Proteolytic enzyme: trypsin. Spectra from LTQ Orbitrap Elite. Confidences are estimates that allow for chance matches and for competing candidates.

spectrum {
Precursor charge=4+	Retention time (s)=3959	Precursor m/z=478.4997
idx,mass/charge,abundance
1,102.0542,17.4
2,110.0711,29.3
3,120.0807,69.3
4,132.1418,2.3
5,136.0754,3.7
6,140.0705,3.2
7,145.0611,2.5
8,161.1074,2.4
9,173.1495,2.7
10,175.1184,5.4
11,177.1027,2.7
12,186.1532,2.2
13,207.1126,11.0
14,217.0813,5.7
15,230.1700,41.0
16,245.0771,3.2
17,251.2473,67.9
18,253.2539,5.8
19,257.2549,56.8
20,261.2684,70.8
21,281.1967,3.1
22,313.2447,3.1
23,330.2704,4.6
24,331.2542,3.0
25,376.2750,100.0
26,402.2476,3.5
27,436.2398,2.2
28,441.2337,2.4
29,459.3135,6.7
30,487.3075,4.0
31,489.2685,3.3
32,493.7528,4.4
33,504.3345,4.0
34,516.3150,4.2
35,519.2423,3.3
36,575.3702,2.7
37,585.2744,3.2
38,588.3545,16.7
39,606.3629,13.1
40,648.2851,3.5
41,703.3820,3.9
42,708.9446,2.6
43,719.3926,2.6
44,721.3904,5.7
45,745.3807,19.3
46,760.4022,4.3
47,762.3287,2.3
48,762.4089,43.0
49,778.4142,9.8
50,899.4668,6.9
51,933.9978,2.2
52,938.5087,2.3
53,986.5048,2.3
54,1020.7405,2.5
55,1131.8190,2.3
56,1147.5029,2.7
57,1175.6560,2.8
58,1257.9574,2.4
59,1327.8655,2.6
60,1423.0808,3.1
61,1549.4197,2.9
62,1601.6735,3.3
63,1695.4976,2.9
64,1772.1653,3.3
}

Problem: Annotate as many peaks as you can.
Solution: y1 +K(+229.16) = 376.2750 | y3 +ET = 606.3629 | y4 +D = 721.3904 | y5 +G = 778.4142 | b4 = 762.4089 | b5 +H = 899.4668 | b6 +S = 986.5048 | b6(2+) = 493.7528 | y2-18 = 459.3135 | y3-18 = 588.3545 | y4-18 = 703.3820 | y5-18 = 760.4022 | b2-17 = 516.3150 | b4-17 = 745.3807 | b5-18(2+) = 441.2337 | int. DE-28 = 217.0813 | int. DE = 245.0771 | immonium E = 102.0542 | immonium H = 110.0711 | immonium F = 120.0807 | whole tag = 230.1700

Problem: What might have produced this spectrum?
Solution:
1) (+229.16)-RFNDHSFGDETK(+229.16) (confident, 99%)

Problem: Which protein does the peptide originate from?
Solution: K Homology domain-containing protein (MGAL_10B007732, A0A8B6CAW3), residues 78 to 89.

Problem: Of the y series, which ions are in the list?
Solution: y1, y3, y4 and y5.

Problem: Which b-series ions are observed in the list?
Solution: b4, b5 and b6.

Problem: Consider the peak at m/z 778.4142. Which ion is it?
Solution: The ion y5 gives the peak at m/z 778.4142; it corresponds to the last 5 residues (GDETK), charge 1+.